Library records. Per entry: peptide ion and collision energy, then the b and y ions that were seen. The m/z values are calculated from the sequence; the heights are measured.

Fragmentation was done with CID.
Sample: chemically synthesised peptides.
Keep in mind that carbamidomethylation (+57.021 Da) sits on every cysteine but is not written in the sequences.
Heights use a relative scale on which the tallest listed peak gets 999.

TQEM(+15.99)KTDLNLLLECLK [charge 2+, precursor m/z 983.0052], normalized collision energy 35
359.156 85 b3
420.228 233 y3
482.226 11 b8²⁺
501.786 19 y8²⁺
506.192 100 b4
539.248 34 b9²⁺
549.270 368 y4
558.328 8 y9²⁺
595.790 45 b10²⁺
634.286 120 b5
652.332 100 b11²⁺
662.354 525 y5
666.366 36 y11²⁺
708.874 44 b12²⁺
730.413 79 y12²⁺
735.334 169 b6
773.395 61 b13²⁺
775.438 450 y6
803.931 538 y13²⁺
850.361 412 b7
853.410 118 b14²⁺
868.452 479 y14²⁺
888.522 290 y7
909.952 84 b15²⁺
932.481 144 y15²⁺
963.445 286 b8
1002.565 396 y8
1077.488 150 b9
1115.649 647 y9
1190.572 143 b10
1230.676 506 y10
1303.656 279 b11
1331.724 999 y11
1416.740 201 b12
1459.819 235 y12
1545.783 201 b13
1606.854 80 y13
1705.813 46 b14
1735.897 76 y14
1818.898 36 b15

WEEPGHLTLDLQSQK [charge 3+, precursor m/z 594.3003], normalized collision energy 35
245.635 1 y4²⁺
275.171 17 y2
302.177 27 y5²⁺
316.129 271 b2
362.203 117 y3
368.656 57 b6²⁺
425.198 90 b7²⁺
445.172 170 b3
466.756 57 y8²⁺
475.722 65 b8²⁺
490.262 201 y4
523.298 74 y9²⁺
532.264 71 b9²⁺
542.225 26 b4
599.246 13 b5
603.346 167 y5
620.338 25 y11²⁺
646.320 58 b11²⁺
668.865 963 y12²⁺
710.349 39 b12²⁺
718.373 305 y6
733.386 999 y13²⁺
736.305 55 b6
753.865 23 b13²⁺
797.907 385 y14²⁺
831.457 242 y7
849.389 16 b7
932.505 192 y8
950.437 14 b8
1045.589 59 y9
1063.521 5 b9
1178.548 2 b10
1182.648 2 y10
1506.722 1 b13

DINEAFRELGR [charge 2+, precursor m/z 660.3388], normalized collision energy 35
229.118 9 b2
232.140 12 y2
315.688 5 y5²⁺
343.161 12 b3
345.224 103 y3
389.222 7 y6²⁺
424.741 142 y7²⁺
472.204 17 b4
474.267 46 y4
488.230 2 b8²⁺
489.262 20 y8²⁺
543.241 8 b5
546.283 49 y9²⁺
573.283 3 b10²⁺
602.825 999 y10²⁺
630.368 24 y5
690.309 2 b6
777.437 8 y6
846.410 26 b7
848.474 9 y7
975.453 101 b8
977.516 6 y8
1088.537 28 b9
1091.559 3 y9
1145.559 47 b10
1204.643 1 y10

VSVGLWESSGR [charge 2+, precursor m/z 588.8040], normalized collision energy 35
175.119 8 y1
187.108 22 b2
232.140 47 y2
268.127 117 y5²⁺
286.176 7 b3
319.172 85 y3
343.198 40 b4
406.204 258 y4
417.709 12 y7²⁺
446.220 6 y8²⁺
456.282 213 b5
495.754 696 y9²⁺
535.247 386 y5
539.270 102 y10²⁺
642.361 93 b6
721.326 999 y6
771.404 82 b7
834.410 151 y7
858.436 32 b8
891.432 499 y8
945.468 13 b9
990.500 133 y9
1002.489 13 b10
1077.532 33 y10

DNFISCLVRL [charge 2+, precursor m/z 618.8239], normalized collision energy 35
230.077 155 b2
288.203 426 y2
374.213 21 y6²⁺
377.146 318 b3
387.271 142 y3
490.230 290 b4
500.355 78 y4
504.289 70 y8²⁺
553.277 734 b9²⁺
561.310 50 y9²⁺
577.262 61 b5
660.386 171 y5
737.292 31 b6
747.418 999 y6
850.376 48 b7
860.502 402 y7
949.445 257 b8
1007.571 155 y8
1105.546 25 b9
1121.614 3 y9

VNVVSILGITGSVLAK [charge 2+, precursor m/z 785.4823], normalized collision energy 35
218.150 1 y2
313.187 54 b3
331.234 59 y3
394.747 2 y8²⁺
412.255 41 b4
423.258 2 y9²⁺
430.302 63 y4
499.287 17 b5
517.334 130 y5
536.342 2 y11²⁺
574.356 509 y6
612.372 97 b6
629.392 4 y13²⁺
675.404 379 y7
725.456 181 b7
735.948 3 y15²⁺
788.488 5 y8
845.509 999 y9
895.561 155 b9
958.593 367 y10
996.609 229 b10
1053.630 49 b11
1071.677 67 y11
1140.662 50 b12
1158.709 181 y12
1239.731 22 b13
1257.778 75 y13
1352.815 68 b14
1356.846 14 y14
1423.852 61 b15
1470.889 1 y15

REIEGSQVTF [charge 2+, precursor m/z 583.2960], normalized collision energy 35
166.086 17 y1
267.134 310 y2
286.151 5 b2
336.669 1 b6²⁺
366.202 34 y3
399.235 60 b3
400.698 20 b7²⁺
450.233 168 b8²⁺
494.261 33 y4
500.757 999 b9²⁺
528.278 50 b4
638.314 24 y6
672.331 44 b6
767.357 48 y7
800.390 123 b7
880.441 5 y8
899.458 591 b8
1000.506 115 b9

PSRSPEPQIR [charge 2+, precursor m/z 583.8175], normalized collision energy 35
175.119 47 y1
185.092 11 b2
263.143 3 b5²⁺
288.203 23 y2
327.664 4 b6²⁺
341.193 120 b3
370.208 9 y6²⁺
376.190 15 b7²⁺
413.725 8 y7²⁺
416.262 11 y3
428.225 66 b4
440.220 95 b8²⁺
491.775 82 y8²⁺
496.762 95 b9²⁺
513.314 999 y4
525.278 115 b5
535.291 44 y9²⁺
642.357 18 y5
654.321 846 b6
739.410 256 y6
751.373 13 b7
826.442 339 y7
879.432 87 b8
982.543 2 y8
992.516 147 b9
1069.575 1 y9

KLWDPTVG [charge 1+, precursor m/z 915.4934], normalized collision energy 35
276.155 3 y3
373.208 92 y4
428.266 71 b3
488.235 25 y5
543.293 999 b4
640.345 12 b5
674.314 40 y6
741.393 79 b6
787.398 22 y7
840.461 761 b7

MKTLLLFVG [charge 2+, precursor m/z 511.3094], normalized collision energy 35
175.108 71 y2
260.143 62 b2
322.176 317 y3
350.725 10 b6²⁺
361.190 26 b3
424.259 64 b7²⁺
435.260 234 y4
473.793 999 b8²⁺
474.274 999 b4
548.344 97 y5
587.359 335 b5
661.428 7 y6
700.443 586 b6
762.476 70 y7
847.511 240 b7
890.571 22 y8
946.579 1 b8

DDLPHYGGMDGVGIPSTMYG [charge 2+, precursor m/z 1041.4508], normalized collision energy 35
344.145 3 b3
370.143 10 y3
441.198 4 b4
471.191 10 y4
551.219 3 b10²⁺
558.223 14 y5
578.257 5 b5
629.264 4 b12²⁺
655.276 813 y6
714.317 13 b14²⁺
741.320 14 b6
768.360 28 y7
798.342 13 b7
806.359 3 b16²⁺
821.355 8 y16²⁺
825.381 80 y8
855.363 8 b8
869.882 48 y17²⁺
922.403 206 b18²⁺
924.450 23 y9
926.424 31 y18²⁺
981.471 45 y10
983.937 11 y19²⁺
986.404 57 b9
1003.935 266 b19²⁺
1096.498 10 y11
1101.431 51 b10
1158.452 17 b11
1227.538 5 y12
1257.521 191 b12
1284.560 5 y13
1314.542 30 b13
1341.581 8 y14
1427.626 999 b14
1504.645 4 y15
1524.679 5 b15
1611.711 15 b16
1712.758 12 b17
1738.756 2 y17
1843.799 3 b18

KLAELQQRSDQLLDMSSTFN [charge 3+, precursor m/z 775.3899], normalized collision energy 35
242.186 3 b2
278.179 5 b5²⁺
280.129 108 y2
313.223 8 b3
342.208 13 b6²⁺
381.177 46 y3
406.237 10 b7²⁺
442.266 18 b4
468.209 54 y4
484.288 36 b8²⁺
527.804 28 b9²⁺
555.241 106 y5
555.350 106 b5
585.317 62 b10²⁺
649.347 115 b11²⁺
683.409 82 b6
686.281 136 y6
705.889 92 b12²⁺
757.351 238 y13²⁺
762.431 496 b13²⁺
801.308 132 y7
811.467 23 b7
819.944 360 b14²⁺
821.380 156 y14²⁺
885.410 667 y15²⁺
885.464 667 b15²⁺
914.392 57 y8
928.980 534 b16²⁺
967.568 55 b8
1006.473 93 y17²⁺
1023.020 999 b18²⁺
1027.476 37 y9
1041.992 167 y18²⁺
1054.600 26 b9
1098.534 247 y19²⁺
1155.535 7 y10
1169.627 7 b10
1270.562 6 y11
1297.686 5 b11
1357.594 4 y12
1410.770 1 b12
1638.881 1 b14
1641.754 1 y14

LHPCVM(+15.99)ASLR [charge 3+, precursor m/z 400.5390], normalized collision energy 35
175.119 90 y1
188.121 11 y3²⁺
223.640 15 y4²⁺
251.150 164 b2
254.620 25 b4²⁺
288.203 161 y2
297.157 283 y5²⁺
304.155 141 b5²⁺
346.692 77 y6²⁺
348.203 18 b3
375.235 224 y3
377.672 999 b6²⁺
413.191 141 b7²⁺
446.272 694 y4
456.707 94 b8²⁺
475.233 489 y8²⁺
508.234 116 b4
513.249 26 b9²⁺
543.763 122 y9²⁺
593.308 243 y5
607.302 196 b5
692.376 7 y6
754.337 22 b6
825.375 7 b7
852.407 2 y7
912.407 2 b8